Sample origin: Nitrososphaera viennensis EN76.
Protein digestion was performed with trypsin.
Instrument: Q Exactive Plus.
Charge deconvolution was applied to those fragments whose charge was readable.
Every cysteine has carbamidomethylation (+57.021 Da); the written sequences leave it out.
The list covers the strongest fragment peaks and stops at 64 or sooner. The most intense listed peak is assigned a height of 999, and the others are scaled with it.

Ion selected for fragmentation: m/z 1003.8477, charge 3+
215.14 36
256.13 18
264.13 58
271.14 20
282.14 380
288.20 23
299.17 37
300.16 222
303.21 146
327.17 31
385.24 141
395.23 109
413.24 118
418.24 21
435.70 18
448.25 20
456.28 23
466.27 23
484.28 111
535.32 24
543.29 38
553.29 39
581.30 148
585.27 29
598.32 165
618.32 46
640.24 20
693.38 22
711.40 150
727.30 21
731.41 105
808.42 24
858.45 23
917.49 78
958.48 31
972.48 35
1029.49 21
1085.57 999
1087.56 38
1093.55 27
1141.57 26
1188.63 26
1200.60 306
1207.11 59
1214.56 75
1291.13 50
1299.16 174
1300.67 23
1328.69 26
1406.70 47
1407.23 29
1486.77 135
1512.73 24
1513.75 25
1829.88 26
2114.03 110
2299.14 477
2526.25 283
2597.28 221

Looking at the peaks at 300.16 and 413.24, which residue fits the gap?
The spacing of 113.08 matches leucine or isoleucine (L/I), whose residue mass is 113.08.

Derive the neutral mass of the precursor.
The neutral mass is 3008.521 Da, from (m/z − 1.00728) × 3.

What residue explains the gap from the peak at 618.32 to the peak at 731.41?
The difference is 113.09, which corresponds to leucine or isoleucine (L/I), residue mass 113.08.

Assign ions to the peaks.
303.21	y2+ +RK
418.24	y3+ +D
618.32	y5+ +AE
731.41	y6+ +L
917.49	y7+ +W
1085.57	y9+ +PA
543.29	y9++
1200.60	y10+ +D
1328.69	y11+ +K
1486.77	y13+ +SA
1829.88	y16+ +DEV
2114.03	y19+ +GNI
2299.14	y21+ +NA
2526.25	y23+ +NI
2597.28	y24+ +A
1299.16	y24++
300.16	b3+ +PTT
413.24	b4+ +L
484.28	b5+ +A
598.32	b6+ +N
711.40	b7+ +I
1141.57	y21-NH3++
282.14	b3-H2O+
395.23	b4-H2O+
466.27	b5-H2O+
581.30	b6-NH3+
693.38	b7-H2O+
808.42	b8-NH3+
1406.70	b14-H2O+
385.24	a4+
456.28	a5+
215.14	internal-TL
299.17	internal-LAN

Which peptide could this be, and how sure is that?
#1 PTTLANINAGNIDEVSAKDPAWLAEDRK (secure, 99%)

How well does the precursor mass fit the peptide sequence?
Using the theoretical m/z of 1003.8474, one obtains an error of +0.3 ppm.